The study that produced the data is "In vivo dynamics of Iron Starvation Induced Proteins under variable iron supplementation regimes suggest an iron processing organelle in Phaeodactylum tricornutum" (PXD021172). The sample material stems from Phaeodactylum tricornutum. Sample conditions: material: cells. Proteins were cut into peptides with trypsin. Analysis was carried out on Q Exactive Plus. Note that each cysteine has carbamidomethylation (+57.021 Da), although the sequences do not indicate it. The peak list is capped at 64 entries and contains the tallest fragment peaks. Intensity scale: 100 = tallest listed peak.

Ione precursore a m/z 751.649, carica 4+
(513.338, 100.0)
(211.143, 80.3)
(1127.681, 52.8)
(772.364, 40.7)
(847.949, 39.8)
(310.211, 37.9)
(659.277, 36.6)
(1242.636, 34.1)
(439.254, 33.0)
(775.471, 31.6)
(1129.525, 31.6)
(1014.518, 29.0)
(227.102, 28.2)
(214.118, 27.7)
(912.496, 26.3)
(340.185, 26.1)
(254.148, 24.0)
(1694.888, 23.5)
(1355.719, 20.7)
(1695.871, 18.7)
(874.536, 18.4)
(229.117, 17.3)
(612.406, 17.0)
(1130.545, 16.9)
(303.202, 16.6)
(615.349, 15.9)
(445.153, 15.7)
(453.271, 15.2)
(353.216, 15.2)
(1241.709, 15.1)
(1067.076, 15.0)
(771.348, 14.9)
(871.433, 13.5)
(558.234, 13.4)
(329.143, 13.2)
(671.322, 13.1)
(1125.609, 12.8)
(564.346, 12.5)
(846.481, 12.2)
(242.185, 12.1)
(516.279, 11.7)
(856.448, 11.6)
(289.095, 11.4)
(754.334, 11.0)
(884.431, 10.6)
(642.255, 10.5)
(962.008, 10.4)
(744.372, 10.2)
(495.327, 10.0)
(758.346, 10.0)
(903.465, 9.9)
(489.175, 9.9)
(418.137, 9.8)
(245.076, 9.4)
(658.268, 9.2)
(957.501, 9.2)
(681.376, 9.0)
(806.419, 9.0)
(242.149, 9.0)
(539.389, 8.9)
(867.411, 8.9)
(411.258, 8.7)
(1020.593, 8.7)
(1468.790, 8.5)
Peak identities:
ion	m/z
y8	856.448
y9	957.501
y10	1014.518
y12	1242.636
y13	1355.719
y14	1468.790
y16	1694.888
y16^2	847.949
y18^2	962.008
y20^2	1067.076
b6	659.277
b7	772.364
b8	871.433
y17-18^2	903.465
b6-17	642.255
a7	744.372
internal AGL	242.149
internal LVP	310.211
internal QEA	329.143
internal PEI	340.185
internal CQE	418.137
internal PIVE	439.254
internal PEIL	453.271
internal CQEA	489.175
internal PEILID	681.376
Call: ICQEAGLVPIVEPEILIDGTHDLATTAK
Match confidence: 90%
Chemical formula: C132H219N33O44S
Calculated mass: 3002.5634 Da
Share of listed intensity explained: 38%
Bond coverage: 11 of 27
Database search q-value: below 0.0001
Protein: Fructose-bisphosphate aldolase (FbaC5, B7GE67)
Organism: Phaeodactylum tricornutum
Stretches of unproven order: I1-G6, P9-I10, V11-E12, P13-E14, I17-D18, H21-K28